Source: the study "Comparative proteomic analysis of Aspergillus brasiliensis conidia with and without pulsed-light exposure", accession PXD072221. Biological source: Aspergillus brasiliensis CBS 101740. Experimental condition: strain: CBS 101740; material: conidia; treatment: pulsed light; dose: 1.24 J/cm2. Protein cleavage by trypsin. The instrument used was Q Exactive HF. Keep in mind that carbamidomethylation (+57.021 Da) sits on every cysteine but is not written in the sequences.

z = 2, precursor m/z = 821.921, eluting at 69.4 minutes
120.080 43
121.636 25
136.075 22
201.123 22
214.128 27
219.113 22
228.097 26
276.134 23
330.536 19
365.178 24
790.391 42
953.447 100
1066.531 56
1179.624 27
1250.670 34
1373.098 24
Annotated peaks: 790.391: y7 | 953.447: y8 | 1066.531: y9 | 1179.624: y10 | 1250.670: y11 | 228.097: b3-H2O | 219.113: internal FA | 276.134: internal GFA | 120.080: immonium F | 136.075: immonium Y
Hits:
1. STGFALIYDSQEALK (highly likely)
Monoisotopic mass: 1641.8250 Da
Cleavages seen: 5 of 14
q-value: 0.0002
Taxon: Aspergillus brasiliensis
Measured neutral mass: 1641.827 Da
Residues whose order the peaks leave open: S1-F4, D9-K15